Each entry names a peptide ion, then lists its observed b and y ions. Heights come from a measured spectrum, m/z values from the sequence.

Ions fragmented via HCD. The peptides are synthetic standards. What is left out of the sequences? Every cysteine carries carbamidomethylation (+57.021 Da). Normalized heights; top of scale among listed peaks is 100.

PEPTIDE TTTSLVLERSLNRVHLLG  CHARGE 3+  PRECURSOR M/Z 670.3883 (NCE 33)
189.123 52 y2
203.103 15 b2
582.852 5 y10++
647.373 6 y11++
658.364 5 b12++
703.915 15 y12++
753.449 32 y13++
809.991 25 y14++
853.507 43 y15++
854.479 14 b15++
904.031 100 y16++
954.555 12 y17++

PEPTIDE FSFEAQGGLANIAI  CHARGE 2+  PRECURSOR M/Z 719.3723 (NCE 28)
132.102 35 y1
203.139 94 y2
235.108 16 b2
511.219 28 b4
582.256 17 b5
710.314 27 b6
824.357 23 b8
937.441 43 b9
1008.479 48 b10
1122.521 100 b11
1235.605 28 b12

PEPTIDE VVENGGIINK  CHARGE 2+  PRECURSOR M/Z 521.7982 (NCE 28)
147.113 19 y1
199.144 37 b2
261.156 13 y2
328.187 4 b3
374.240 11 y3
472.264 6 y9++
544.345 5 y5
601.367 14 y6
715.410 29 y7
844.452 100 y8
943.521 16 y9

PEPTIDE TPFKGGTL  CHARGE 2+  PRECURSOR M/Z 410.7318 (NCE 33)
132.102 24 y1
199.108 10 b2
233.150 5 y2
290.171 1 y3
294.661 4 b6++
346.176 2 b3
347.193 1 y4
360.208 100 y7++
474.271 2 b4
475.287 32 y5
531.293 1 b5
588.314 11 b6
622.356 62 y6
689.362 3 b7
719.409 15 y7

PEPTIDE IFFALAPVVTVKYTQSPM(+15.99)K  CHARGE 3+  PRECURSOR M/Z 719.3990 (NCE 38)
147.113 11 y1
261.160 100 b2
294.148 9 y2
391.201 43 y3
408.228 21 b3
478.233 14 y4
479.265 8 b4
499.752 3 y8++
592.349 1 b5
599.810 5 y10++
606.292 7 y5
649.345 13 y11++
698.879 3 y12++
707.339 15 y6
747.405 27 y13++
782.924 9 y14++
839.466 2 y15++
859.508 2 b8
870.403 23 y7
874.984 2 y16++
998.498 26 y8
1097.566 9 y9
1198.614 25 y10
1297.682 11 y11
1396.750 4 y12
1493.803 13 y13
1564.840 1 y14

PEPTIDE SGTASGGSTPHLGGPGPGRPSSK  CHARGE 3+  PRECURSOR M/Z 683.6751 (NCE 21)
145.061 1 b2
246.108 13 b3
317.146 11 b4
404.178 13 b5
441.743 2 y9++
461.199 5 b6
498.765 3 y11++
518.221 2 b7
555.307 1 y12++
605.253 2 b8
672.363 15 y14++
706.300 2 b9
722.886 8 y15++
766.402 10 y16++
794.913 22 y17++
823.424 77 y18++
866.940 100 y19++
902.458 33 y20++
952.982 3 y21++